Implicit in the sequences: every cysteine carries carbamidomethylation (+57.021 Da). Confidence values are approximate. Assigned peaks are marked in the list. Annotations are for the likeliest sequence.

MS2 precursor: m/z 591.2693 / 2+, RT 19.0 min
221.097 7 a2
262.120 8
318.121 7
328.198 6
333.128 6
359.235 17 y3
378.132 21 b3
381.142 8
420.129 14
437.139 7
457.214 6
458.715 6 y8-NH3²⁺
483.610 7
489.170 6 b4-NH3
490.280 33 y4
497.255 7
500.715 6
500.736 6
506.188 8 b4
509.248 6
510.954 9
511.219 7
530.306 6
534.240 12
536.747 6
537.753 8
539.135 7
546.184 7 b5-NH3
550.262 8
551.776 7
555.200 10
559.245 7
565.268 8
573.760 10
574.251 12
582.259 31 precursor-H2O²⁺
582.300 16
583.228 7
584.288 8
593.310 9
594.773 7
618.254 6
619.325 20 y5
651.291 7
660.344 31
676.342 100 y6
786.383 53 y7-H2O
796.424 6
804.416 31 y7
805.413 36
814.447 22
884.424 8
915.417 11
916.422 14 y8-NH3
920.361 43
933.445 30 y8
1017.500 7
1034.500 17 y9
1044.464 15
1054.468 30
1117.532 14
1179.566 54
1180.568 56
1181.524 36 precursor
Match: M[+15.9949]TEQGEMIAR (confidence 99%)
Modifications: oxidation on M1; Calculated mass: 1180.5216 Da; Error: +2.0 ppm; Intensity explained: 42%; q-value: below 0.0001; Source protein: Phosphoenolpyruvate carboxylase (ppc, Q9A871); Residues: 642-651; Taxon: Caulobacter vibrioides; Precursor neutral mass: 1180.524 Da; Order not fixed by the main ion series: I8-R10

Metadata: The origin of the sample is Caulobacter vibrioides NA1000. Sample details: strain: NA1000; material: whole cells. For digestion, trypsin was used. Instrument | timsTOF Pro.